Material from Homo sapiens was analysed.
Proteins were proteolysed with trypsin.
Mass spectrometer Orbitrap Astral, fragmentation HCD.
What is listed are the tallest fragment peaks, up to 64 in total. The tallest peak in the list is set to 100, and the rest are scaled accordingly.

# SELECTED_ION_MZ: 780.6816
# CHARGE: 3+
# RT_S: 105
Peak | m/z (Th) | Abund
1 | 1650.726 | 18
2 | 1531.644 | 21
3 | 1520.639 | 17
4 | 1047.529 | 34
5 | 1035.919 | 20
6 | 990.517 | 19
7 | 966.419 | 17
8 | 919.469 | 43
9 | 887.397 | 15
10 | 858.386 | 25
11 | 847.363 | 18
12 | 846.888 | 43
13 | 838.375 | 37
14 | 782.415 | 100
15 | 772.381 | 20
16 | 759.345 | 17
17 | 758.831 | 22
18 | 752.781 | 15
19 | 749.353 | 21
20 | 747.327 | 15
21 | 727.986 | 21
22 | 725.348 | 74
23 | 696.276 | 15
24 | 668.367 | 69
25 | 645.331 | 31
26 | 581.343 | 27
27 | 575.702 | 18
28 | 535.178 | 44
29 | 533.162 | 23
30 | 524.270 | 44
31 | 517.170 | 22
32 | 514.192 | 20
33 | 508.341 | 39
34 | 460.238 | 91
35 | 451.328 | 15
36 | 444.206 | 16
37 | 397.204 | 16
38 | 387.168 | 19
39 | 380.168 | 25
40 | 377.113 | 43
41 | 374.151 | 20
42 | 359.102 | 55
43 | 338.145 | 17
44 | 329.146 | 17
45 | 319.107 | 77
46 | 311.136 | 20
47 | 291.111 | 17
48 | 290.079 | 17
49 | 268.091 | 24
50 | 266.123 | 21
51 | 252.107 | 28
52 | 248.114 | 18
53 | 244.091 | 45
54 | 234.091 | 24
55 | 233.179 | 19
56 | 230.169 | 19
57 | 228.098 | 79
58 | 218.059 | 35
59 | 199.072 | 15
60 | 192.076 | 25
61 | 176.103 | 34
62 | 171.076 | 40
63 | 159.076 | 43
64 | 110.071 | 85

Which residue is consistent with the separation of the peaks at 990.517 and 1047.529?
Observed 57.012, residue mass 57.021, matched to glycine (G).

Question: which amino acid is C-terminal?
Residue: lysine (K).

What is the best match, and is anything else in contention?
{"TGC[Carbamidomethyl]TDINEC[Carbamidomethyl]EIGAHNC[Carbamidomethyl]GK[TMTpro]": 0.99}

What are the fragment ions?
110.07 = imm H; 159.08 = b2; 218.06 = GC[Carbamidomethyl] internal; 244.09 = NE internal; 252.11 = HN internal; 266.12 = GAH internal; 290.08 = EC[Carbamidomethyl] internal; 291.11 = a3; 319.11 = b3; 359.10 = C[Carbamidomethyl]TD-H2O internal; 377.11 = C[Carbamidomethyl]TD internal; 380.17 = GAHN internal; 444.21 = TDIN internal; 451.33 = y1; 460.24 = y5++; 508.34 = y2; 517.17 = b5-H2O; 524.27 = y7++; 533.16 = NEC[Carbamidomethyl]E internal; 535.18 = b5; 645.33 = y9++; 668.37 = y3; 725.35 = y10++; 782.42 = y4; 838.38 = y12-NH3++; 846.89 = y12++; 919.47 = y5; 990.52 = y6; 1047.53 = y7